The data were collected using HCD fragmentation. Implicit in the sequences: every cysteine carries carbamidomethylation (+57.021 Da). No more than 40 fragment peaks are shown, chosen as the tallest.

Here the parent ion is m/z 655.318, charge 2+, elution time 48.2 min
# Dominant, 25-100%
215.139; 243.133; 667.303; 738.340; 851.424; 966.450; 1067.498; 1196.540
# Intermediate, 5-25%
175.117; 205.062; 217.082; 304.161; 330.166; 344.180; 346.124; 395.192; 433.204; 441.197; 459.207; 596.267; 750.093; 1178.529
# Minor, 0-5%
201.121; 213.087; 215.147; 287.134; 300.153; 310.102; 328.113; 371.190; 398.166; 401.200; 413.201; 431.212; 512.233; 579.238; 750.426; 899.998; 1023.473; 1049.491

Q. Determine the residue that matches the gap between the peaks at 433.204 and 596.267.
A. The difference is 163.063, which corresponds to tyrosine (Y), residue mass 163.063.

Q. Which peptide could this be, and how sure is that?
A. IETDIAAYEER (0.99)

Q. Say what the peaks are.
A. 175.117 y1, 304.161 y2, 433.204 y3, 596.267 y4, 667.303 y5, 738.340 y6, 851.424 y7, 966.450 y8, 1067.498 y9, 1196.540 y10, 243.133 b2, 344.180 b3, 459.207 b4, 287.134 y2-NH3, 579.238 y4-NH3, 1049.491 y9-H2O, 1178.529 y10-H2O, 441.197 b4-H2O, 215.139 a2, 431.212 a4, 217.082 internal TD, 300.153 internal DIA, 328.113 internal ETD-H2O, 330.166 internal TDI, 346.124 internal ETD, 371.190 internal DIAA, 401.200 internal TDIA

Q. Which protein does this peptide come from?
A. Spectrin beta chain, non-erythrocytic 1 (SPTBN1, Q01082), residues 467 to 477.

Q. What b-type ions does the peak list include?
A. b2, b3 and b4.

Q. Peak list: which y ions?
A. y1, y2, y3, y4, y5, y6, y7, y8, y9 and y10.

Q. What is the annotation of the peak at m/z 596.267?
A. At m/z 596.267: y4, corresponding to the last 4 residues (YEER), charge 1+.